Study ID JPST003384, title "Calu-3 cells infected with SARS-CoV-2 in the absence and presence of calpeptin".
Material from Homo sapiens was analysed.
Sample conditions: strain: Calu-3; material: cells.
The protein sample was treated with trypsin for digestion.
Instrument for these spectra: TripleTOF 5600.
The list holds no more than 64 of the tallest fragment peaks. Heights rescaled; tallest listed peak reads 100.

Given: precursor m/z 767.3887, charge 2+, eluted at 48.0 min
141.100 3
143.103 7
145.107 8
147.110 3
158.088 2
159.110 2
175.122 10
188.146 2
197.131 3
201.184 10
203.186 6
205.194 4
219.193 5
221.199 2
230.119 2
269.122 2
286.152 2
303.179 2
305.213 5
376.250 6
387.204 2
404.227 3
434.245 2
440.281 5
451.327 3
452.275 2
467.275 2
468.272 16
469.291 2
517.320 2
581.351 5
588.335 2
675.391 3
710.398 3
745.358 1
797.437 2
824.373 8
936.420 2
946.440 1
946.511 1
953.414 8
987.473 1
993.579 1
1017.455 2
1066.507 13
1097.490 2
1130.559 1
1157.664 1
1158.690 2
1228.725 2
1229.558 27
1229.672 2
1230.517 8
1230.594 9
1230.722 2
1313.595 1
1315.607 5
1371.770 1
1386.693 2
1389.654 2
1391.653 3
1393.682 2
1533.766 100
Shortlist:
* [iTRAQ8plex]-YLEC[Methylthio]SALTQR (0.99)
Mods: an iTRAQ 8-plex tag on the N-terminus and methylthio (MMTS) blocking on C4 | Chemical formula: C58[13C]7H108N17[15N]O20S2 | Theoretical neutral mass: 1532.7634 Da | Share of listed intensity explained: 55% | Bond coverage: 9 of 9 | Order not shown by the fragments: none
Annotation:
y1	175.122
y2-NH3	286.152
y2	303.179
tag ion	305.213
y3-NH3	387.204
y3	404.227
a1	440.281
b1	468.272
b2	581.351
y5	588.335
y6	675.391
b3	710.398
y7	824.373
b5	946.440
y8	953.414
b6	1017.455
y9	1066.507
b7	1130.559
precursor	1533.766